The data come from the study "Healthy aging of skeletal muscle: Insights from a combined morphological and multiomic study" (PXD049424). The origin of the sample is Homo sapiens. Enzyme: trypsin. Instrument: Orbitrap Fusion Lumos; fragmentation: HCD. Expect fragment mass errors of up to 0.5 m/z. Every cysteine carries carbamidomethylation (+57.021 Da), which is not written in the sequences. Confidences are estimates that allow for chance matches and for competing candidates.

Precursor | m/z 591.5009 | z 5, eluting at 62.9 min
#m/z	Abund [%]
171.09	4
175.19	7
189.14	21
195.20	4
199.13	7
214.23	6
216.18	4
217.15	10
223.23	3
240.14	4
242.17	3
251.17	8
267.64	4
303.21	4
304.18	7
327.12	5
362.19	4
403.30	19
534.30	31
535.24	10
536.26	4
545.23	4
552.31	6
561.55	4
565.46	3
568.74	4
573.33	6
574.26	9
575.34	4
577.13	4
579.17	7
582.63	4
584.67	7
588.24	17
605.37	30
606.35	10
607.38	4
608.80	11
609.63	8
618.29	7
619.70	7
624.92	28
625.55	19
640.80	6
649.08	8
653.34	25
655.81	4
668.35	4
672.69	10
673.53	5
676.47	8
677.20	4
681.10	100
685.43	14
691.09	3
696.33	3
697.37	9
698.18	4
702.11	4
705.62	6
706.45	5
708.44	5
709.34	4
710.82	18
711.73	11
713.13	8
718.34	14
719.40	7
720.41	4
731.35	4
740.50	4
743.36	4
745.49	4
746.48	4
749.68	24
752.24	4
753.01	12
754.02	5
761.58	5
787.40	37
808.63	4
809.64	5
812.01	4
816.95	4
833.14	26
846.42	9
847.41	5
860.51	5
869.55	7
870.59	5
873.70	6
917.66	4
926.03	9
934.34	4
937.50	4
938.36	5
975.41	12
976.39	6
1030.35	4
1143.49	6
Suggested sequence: DTQIHLDDALRSQEDLKEQLAMVER [50%]; DTQLHLDDALRSQEDLKEQLAMVER [50%]
Observed mass: 2952.468 Da
Marked peaks under the best match:
175.19	y1
304.18	y2
403.30	y3
534.30	y4
605.37	y5
718.34	y6
846.42	y7
975.41	y8
608.80	y10++
649.08	y16+++
672.69	y17+++
749.68	y19+++
787.40	y20+++
833.14	y21+++
217.15	b2
708.44	b6
812.01	b14++
926.03	b16++
199.13	b2-H2O
327.12	b3-H2O
189.14	a2
535.24	y4 isotope
606.35	y5 isotope
719.40	y6 isotope
847.41	y7 isotope
976.39	y8 isotope